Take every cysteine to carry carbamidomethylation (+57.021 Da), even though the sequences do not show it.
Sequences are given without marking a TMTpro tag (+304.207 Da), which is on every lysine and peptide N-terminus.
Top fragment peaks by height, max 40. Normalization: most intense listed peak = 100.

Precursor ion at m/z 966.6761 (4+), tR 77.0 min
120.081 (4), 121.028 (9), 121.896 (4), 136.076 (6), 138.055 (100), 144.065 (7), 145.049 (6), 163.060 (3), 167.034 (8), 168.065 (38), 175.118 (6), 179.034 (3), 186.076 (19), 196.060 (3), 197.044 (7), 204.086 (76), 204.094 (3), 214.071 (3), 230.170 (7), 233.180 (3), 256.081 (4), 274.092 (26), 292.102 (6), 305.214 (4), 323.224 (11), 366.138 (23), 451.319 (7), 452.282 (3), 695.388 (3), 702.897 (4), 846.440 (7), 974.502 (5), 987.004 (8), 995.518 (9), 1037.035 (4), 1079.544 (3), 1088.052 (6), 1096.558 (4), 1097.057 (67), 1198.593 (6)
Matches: {"FN[+1872.6505]SSYLQGTNQITGR at M+1": 0.90}
Theoretical neutral mass: 3861.6745 Da; Matched intensity: 78%; Source protein: Apolipoprotein B-100 (APOB, P04114); Observed mass: 3862.675 Da (M+1 peak); Residues the ladder does not order: N2-L6, G8-G14
Peak assignments: F immonium = 120.081 | Y immonium = 136.076 | HexNAc fragment oxonium = 138.055 | HexNAc fragment oxonium = 144.065 | HexNAc-2H2O oxonium = 168.065 | y1 = 175.118 | HexNAc-H2O oxonium = 186.076 | HexNAc oxonium = 204.086 | NeuAc-H2O oxonium = 274.092 | NeuAc oxonium = 292.102 | tag ion = 305.214 | HexHexNAc oxonium = 366.138 | b1 = 452.282 | y8 = 846.440 | y9 = 974.502 | Y0++ = 995.518 | Y1++ = 1097.057 | Y2++ = 1198.593

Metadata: The sample was obtained from Homo sapiens. The proteins were cleaved with trypsin. Data were collected with HCD fragmentation on Orbitrap Exploris 480.